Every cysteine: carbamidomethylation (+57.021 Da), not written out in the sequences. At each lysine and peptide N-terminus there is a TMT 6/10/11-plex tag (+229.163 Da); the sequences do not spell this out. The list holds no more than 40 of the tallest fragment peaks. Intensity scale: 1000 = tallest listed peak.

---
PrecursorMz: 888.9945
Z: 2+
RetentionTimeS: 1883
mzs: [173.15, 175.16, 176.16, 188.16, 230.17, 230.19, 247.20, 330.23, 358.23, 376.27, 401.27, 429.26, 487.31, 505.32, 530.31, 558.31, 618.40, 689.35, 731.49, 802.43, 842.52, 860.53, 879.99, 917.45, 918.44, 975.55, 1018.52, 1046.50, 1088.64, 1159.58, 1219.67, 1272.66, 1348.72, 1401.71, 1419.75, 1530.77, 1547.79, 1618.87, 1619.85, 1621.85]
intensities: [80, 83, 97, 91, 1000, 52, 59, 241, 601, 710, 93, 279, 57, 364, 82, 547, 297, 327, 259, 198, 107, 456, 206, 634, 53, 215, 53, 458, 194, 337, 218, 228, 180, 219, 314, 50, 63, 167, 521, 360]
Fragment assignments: y1 at 376.27, y2 at 505.32, y3 at 618.40, y4 at 731.49, y5 at 860.53, y6 at 975.55, y7 at 1088.64, y8 at 1219.67, y9 at 1348.72, y10 at 1419.75, b1 at 358.23, b2 at 429.26, b3 at 558.31, b4 at 689.35, b5 at 802.43, b6 at 917.45, b7 at 1046.50, b8 at 1159.58, b9 at 1272.66, b10 at 1401.71, y2-H2O at 487.31, y5-H2O at 842.52, a1 at 330.23, a2 at 401.27, a3 at 530.31, prec-H2O²⁺ at 879.99, whole tag at 230.17
Candidate: QAEMLDELLEK [firm, 99%]
Theoretical neutral mass: 1775.9745 Da
Precursor error: -0.0 ppm
Bonds covered: 10 of 10
From protein: Adenylate kinase 2, mitochondrial (AK2, A0A8V0Z310)
Protein positions: 114-124
Measured neutral mass: 1775.974 Da
Order taken from the database: none

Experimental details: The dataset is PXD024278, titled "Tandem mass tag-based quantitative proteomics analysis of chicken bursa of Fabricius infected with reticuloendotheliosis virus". Origin (species): Gallus gallus. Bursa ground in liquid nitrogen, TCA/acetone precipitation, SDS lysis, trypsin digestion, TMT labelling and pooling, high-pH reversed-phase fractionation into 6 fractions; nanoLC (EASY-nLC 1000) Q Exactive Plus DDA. Sample details: strain: specific-pathogen-free chicken; material: bursa of Fabricius; fraction: 5. The digestion used trypsin. Instrument: Q Exactive Plus, HCD.